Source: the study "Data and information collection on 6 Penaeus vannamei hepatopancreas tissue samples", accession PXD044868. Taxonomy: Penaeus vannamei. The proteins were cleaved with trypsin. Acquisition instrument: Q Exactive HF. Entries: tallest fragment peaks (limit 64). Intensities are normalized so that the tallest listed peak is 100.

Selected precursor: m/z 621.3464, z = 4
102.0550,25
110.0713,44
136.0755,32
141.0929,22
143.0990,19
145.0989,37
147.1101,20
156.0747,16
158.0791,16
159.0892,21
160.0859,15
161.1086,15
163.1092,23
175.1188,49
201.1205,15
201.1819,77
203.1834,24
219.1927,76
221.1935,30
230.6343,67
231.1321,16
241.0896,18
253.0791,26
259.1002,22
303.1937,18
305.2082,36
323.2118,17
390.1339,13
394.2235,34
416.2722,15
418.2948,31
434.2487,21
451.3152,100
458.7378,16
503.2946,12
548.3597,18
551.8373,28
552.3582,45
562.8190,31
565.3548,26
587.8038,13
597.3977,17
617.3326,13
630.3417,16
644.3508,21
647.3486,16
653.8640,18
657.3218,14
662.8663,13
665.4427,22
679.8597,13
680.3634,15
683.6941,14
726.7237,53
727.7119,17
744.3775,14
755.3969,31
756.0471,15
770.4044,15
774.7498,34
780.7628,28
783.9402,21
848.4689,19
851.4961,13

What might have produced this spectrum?
(itraq8)-EK(itraq8)EEISLEELVDRER (confidence 0.99)

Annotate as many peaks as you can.
102.0550 [imm(E)], 175.1188 [y_1], 230.6343 [y_3(2+)], 305.2082 [whole tag], 394.2235 [y_6(2+)], 434.2487 [b_1], 458.7378 [y_7(2+)], 562.8190 [b_4(2+)], 653.8640 [b_6-H2O(2+)], 657.3218 [y_5-NH3], 662.8663 [b_6(2+)], 679.8597 [y_11(2+)], 680.3634 [y_11(2+) M+1], 683.6941 [y_14(3+)], 744.3775 [y_12(2+)], 770.4044 [y_6-NH3], 783.9402 [b_8(2+)], 848.4689 [b_9(2+)]